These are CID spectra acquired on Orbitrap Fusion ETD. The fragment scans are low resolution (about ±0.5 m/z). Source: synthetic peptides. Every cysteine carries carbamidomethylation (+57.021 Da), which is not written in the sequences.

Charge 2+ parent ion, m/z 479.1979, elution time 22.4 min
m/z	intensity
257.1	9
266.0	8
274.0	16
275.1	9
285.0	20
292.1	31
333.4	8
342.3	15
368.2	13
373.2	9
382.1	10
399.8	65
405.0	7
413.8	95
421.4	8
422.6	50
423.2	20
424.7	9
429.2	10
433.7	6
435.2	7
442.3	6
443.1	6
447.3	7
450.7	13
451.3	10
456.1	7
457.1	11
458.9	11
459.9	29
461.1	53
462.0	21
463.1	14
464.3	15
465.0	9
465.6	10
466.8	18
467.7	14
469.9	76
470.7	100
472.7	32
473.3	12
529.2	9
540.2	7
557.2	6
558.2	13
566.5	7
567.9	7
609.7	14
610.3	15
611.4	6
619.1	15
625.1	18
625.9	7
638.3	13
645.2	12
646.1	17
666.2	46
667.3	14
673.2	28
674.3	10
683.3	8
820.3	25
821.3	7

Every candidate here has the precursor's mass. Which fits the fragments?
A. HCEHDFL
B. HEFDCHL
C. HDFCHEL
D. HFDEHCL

Option D: HFDEHCL. Matched b and y ions stand at 3 for A, 4 for B, 4 for C and 11 for D.

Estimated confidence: 99%
Fragment annotation:
292.1,y2
429.2,y3
558.2,y4
673.2,y5
820.3,y6
285.0,b2
529.2,b4
666.2,b5
413.8,b6(2+)
540.2,y4-18
382.1,b3-18
257.1,a2
469.9,precursor-18(2+)
667.3,b5 iso1
674.3,y5 iso1
821.3,y6 iso1